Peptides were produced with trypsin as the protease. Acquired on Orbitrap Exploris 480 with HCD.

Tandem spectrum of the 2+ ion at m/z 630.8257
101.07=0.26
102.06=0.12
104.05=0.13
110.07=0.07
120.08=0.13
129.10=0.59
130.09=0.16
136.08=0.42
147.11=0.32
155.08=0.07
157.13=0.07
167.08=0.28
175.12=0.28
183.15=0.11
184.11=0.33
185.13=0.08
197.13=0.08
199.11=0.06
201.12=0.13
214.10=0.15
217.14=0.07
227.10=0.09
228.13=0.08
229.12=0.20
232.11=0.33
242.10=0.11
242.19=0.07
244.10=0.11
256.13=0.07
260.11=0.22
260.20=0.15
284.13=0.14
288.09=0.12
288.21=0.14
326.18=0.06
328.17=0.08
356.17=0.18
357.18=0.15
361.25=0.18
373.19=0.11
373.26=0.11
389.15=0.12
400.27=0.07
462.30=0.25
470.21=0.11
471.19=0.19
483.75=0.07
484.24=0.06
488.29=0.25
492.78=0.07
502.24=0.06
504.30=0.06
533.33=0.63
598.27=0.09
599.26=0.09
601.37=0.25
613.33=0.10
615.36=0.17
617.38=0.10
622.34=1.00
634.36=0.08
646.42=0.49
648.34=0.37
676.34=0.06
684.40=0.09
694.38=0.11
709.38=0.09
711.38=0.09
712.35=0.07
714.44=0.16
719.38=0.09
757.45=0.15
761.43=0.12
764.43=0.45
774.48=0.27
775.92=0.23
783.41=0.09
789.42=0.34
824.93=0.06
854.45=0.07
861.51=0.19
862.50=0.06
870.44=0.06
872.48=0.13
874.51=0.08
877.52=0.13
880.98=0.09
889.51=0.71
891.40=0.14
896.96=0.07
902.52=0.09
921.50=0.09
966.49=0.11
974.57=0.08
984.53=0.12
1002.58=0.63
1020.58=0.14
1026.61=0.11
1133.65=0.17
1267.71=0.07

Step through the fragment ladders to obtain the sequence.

The precursor at m/z 630.8257 with charge 2+ has a neutral mass of 1259.637 Da.

y series | from C-terminus | start H2O + H+ (19.018):
y1 147.11: +128.09 = K
y2 260.20: +113.09 = L/I
y3 361.25: +101.05 = T
y4 462.30: +101.05 = T
y5 533.33: +71.03 = A
y6 646.42: +113.09 = L/I
y7 774.48: +128.06 = Q
y8 889.51: +115.03 = D
y9 1002.58: +113.07 = L/I
Difference between MH+ and the last y ion: 258.06 = an unresolved gap

Sequence with mass gaps: <258.06>LDQLATTLK. Read L as L or I.

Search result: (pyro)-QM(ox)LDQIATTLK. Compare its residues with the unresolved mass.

258.06 = (pyro)-QM(ox) (calculated 258.067)
Its calculated mass is 1259.643 Da, and the precursor gives 1259.637.

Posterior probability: 0.90
Peak annotations: {"y8": 889.51, "y5": 533.33, "y9": 1002.58, "y1-H2O": 129.10, "y6": 646.42, "y1": 147.11, "y7": 774.48, "Q immonium": 101.07, "y4": 462.30, "y3": 361.25, "y1-NH3": 130.09, "int LDQ": 357.18, "y2": 260.20, "y7-NH3": 757.45, "y8-NH3": 872.48, "M immonium": 104.05, "y2-H2O": 242.19}
Likely interfering peptide: VPEVFM(ox)GDVIGDLNSKR (3+), giving y1 175.12, b2 197.13, y4 504.30, y5 617.38, y7 789.42, b8 891.40, y8 902.52